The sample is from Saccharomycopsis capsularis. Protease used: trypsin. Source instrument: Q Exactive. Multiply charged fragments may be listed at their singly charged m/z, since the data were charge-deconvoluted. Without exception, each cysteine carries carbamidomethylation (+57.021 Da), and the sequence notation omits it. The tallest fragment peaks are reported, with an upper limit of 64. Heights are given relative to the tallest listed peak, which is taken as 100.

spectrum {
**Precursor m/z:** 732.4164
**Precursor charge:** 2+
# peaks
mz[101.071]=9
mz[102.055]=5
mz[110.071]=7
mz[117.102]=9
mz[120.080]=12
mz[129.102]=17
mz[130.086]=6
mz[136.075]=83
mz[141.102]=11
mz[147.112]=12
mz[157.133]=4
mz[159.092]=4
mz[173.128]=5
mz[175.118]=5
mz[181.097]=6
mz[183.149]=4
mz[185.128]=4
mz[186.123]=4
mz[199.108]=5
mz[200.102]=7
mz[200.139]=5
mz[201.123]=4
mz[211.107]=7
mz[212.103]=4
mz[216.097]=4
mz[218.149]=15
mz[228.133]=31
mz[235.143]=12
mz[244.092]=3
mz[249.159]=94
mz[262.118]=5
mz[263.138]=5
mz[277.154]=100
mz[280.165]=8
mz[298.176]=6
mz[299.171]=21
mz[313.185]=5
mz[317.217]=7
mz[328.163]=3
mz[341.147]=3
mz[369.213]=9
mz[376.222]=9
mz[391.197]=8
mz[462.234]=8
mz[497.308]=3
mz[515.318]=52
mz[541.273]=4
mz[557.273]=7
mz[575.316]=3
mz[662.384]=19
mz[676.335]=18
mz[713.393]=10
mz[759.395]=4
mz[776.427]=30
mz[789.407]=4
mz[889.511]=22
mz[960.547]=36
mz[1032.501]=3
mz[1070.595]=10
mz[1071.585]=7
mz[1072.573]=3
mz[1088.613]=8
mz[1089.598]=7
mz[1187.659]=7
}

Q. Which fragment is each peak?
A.
- imm Q, 101.071
- imm F, 120.080
- y1-18, 129.102
- y1-17, 130.086
- imm Y, 136.075
- y1, 147.112
- internal AI-28, 157.133
- internal PT-18, 181.097
- internal AI, 185.128
- internal PT, 199.108
- internal QA, 200.102
- y2-18, 200.139
- y2-17, 201.123
- y2, 218.149
- internal VQ, 228.133
- internal YV-28, 235.143
- a2, 249.159
- internal NF, 262.118
- internal YV, 263.138
- b2, 277.154
- internal PTV-18, 280.165
- internal PTV, 298.176
- internal VQA, 299.171
- internal QAI, 313.185
- y3, 317.217
- internal PTVA, 369.213
- b3, 376.222
- internal YVQ, 391.197
- internal YVQA, 462.234
- y5-18, 497.308
- y5, 515.318
- b5, 575.316
- y6, 662.384
- y7-17, 759.395
- y7, 776.427
- y8, 889.511
- y9, 960.547
- y10-18, 1070.595
- y10-17, 1071.585
- y10, 1088.613

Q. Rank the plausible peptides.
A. IYVQAINFPTVAK (prob. 99%)

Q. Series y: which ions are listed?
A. y1, y2, y3, y5, y6, y7, y8, y9 and y10.

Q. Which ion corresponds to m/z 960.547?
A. The ion y9 gives the peak at m/z 960.547; it corresponds to the last 9 residues (AINFPTVAK), charge 1+.